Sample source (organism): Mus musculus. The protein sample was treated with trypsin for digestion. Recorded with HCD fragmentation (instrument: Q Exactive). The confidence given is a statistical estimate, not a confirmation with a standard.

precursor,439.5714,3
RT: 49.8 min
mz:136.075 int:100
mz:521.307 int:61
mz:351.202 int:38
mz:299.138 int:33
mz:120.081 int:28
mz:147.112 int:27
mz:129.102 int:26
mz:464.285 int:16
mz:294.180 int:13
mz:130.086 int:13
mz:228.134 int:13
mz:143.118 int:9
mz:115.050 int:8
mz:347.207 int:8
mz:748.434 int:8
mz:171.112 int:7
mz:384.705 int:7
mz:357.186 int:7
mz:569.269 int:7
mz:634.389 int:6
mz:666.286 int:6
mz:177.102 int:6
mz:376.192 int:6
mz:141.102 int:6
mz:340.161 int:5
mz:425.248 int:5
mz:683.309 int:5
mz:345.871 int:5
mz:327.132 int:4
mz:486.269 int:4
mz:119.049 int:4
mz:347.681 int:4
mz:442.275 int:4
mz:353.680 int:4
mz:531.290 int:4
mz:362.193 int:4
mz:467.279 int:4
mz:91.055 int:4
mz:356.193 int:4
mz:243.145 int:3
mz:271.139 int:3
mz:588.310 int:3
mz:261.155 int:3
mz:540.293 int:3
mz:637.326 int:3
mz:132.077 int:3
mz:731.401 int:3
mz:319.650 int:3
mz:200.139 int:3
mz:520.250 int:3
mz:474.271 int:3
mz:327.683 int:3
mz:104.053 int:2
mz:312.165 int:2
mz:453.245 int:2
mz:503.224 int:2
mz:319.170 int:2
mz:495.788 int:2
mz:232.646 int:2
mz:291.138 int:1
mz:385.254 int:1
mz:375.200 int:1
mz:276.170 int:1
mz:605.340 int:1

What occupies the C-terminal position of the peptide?
Lysine, i.e. K.

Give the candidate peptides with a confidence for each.
YYK(gg)NIGLGFK (0.99)

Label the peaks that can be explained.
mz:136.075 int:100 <Y immonium>
mz:521.307 int:61 <y5>
mz:351.202 int:38 <y3>
mz:299.138 int:33 <a2>
mz:120.081 int:28 <F immonium>
mz:147.112 int:27 <y1>
mz:129.102 int:26 <y1-H2O>
mz:464.285 int:16 <y4>
mz:294.180 int:13 <y2>
mz:130.086 int:13 <y1-NH3>
mz:228.134 int:13 <internal NI>
mz:143.118 int:9 <internal IG-CO>
mz:115.050 int:8 <?>
mz:347.207 int:8 <?>
mz:748.434 int:8 <y7>
mz:171.112 int:7 <internal IG>
mz:384.705 int:7 <?>
mz:357.186 int:7 <internal K(gg)N>
mz:569.269 int:7 <b3>
mz:634.389 int:6 <y6>
mz:666.286 int:6 <b4-NH3>
mz:177.102 int:6 <?>
mz:376.192 int:6 <?>
mz:141.102 int:6 <?>
mz:340.161 int:5 <?>
mz:425.248 int:5 <?>
mz:683.309 int:5 <b4>
mz:345.871 int:5 <?>
mz:327.132 int:4 <b2>
mz:486.269 int:4 <?>
mz:119.049 int:4 <?>
mz:347.681 int:4 <?>
mz:442.275 int:4 <?>
mz:353.680 int:4 <?>
mz:531.290 int:4 <?>
mz:362.193 int:4 <?>
mz:467.279 int:4 <?>
mz:91.055 int:4 <?>
mz:356.193 int:4 <?>
mz:243.145 int:3 <?>
mz:271.139 int:3 <?>
mz:588.310 int:3 <?>
mz:261.155 int:3 <y5 2+>
mz:540.293 int:3 <?>
mz:637.326 int:3 <?>
mz:132.077 int:3 <?>
mz:731.401 int:3 <y7-NH3>
mz:319.650 int:3 <?>
mz:200.139 int:3 <internal NI-CO>
mz:520.250 int:3 <internal YK(gg)N>
mz:474.271 int:3 <?>
mz:327.683 int:3 <?>
mz:104.053 int:2 <?>
mz:312.165 int:2 <?>
mz:453.245 int:2 <?>
mz:503.224 int:2 <?>
mz:319.170 int:2 <?>
mz:495.788 int:2 <y8 2+>
mz:232.646 int:2 <y4 2+>
mz:291.138 int:1 <?>
mz:385.254 int:1 <?>
mz:375.200 int:1 <internal GLGF>
mz:276.170 int:1 <y2-H2O>
mz:605.340 int:1 <?>

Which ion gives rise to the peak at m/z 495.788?
The ion y8 2+ accounts for m/z 495.788: the last 8 residues (KNIGLGFK), charge 2+.

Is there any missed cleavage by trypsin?
The peptide contains none.

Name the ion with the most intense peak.
The annotation at m/z 136.075 is Y immonium, which stands for the immonium ion of tyrosine.